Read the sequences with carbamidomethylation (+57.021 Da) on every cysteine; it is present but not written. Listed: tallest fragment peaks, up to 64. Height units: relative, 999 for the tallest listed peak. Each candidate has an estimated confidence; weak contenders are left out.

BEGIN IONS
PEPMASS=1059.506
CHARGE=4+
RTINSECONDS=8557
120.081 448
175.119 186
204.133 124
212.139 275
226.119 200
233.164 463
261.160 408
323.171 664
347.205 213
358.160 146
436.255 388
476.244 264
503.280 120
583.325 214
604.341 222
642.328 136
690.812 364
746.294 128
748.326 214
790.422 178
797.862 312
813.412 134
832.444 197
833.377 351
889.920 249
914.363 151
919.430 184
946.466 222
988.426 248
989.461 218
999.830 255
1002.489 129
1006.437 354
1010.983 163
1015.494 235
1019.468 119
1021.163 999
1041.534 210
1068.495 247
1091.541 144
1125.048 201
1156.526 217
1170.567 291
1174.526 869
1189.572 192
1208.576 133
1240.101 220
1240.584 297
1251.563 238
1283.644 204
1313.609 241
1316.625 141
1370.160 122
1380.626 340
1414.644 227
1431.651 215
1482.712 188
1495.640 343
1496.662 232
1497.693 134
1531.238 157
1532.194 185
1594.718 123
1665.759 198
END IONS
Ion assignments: y1 +R 175.119, y3 +TA 347.205, y4 +E 476.244, y5 +K 604.341, y6 +W 790.422, y11 1380.626, y11++ 690.812, y12 +D 1495.640, y12++ 748.326, y13 +V 1594.718, y13++ 797.862, y14 +A 1665.759, y14++ 833.377, y15++ +L 889.920, y16++ +L 946.466, y17++ +E 1010.983, y18++ +D 1068.495, y19++ +L 1125.048, y20++ +E 1189.572, y21++ +T 1240.101, y22++ +F 1313.609, y23++ +L 1370.160, y25++ +PQ 1482.712, y26++ +P 1531.238, y26+++ 1021.163, b2 +FI 261.160, b9 1006.437, b11 +PA 1174.526, b14 +PPQ 1496.662, y11-CH4SO 1316.625, y12-CH4SO 1431.651, y17-NH3++ 1002.489, b9-H2O 988.426, b11-H2O 1156.526, a2 233.164, int. PQ 226.119, int. PPQ 323.171, int. ELD 358.160, int. PPQL 436.255, int. PPQLF 583.325, imm(F) 120.081
Assignment: FILGEEDDSPAPPQLFTELDELLAVDGQEM[Oxidation]EWKETAR (secure)
Bonds covered: 22 of 36
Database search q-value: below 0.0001
Protein match: Electrogenic sodium bicarbonate cotransporter 1 (Slc4a4, O88343)
Organism: Mus musculus
Residues whose order the peaks leave open: F1-I2, L3-S9, P10-A11, P13-Q14, G27-E31, T35-A36
Probable co-eluting peptide: SEEM[Oxidation]TLAQLFLQSEAAYCCVSELGELGK (3+, m/z 1060.49): y2 204.133, y5 503.280, y8 832.444, b9 1019.468, y10 1091.541, y11 1251.563

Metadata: Sample: Mus musculus. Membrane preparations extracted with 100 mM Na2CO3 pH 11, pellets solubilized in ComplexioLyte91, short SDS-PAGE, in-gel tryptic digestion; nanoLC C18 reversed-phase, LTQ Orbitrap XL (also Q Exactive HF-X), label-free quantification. Recorded for this sample: genotype: wild type; material: forebrain; extract: integral membrane fraction (carbonate-extracted); time: adult. Proteolysis: trypsin.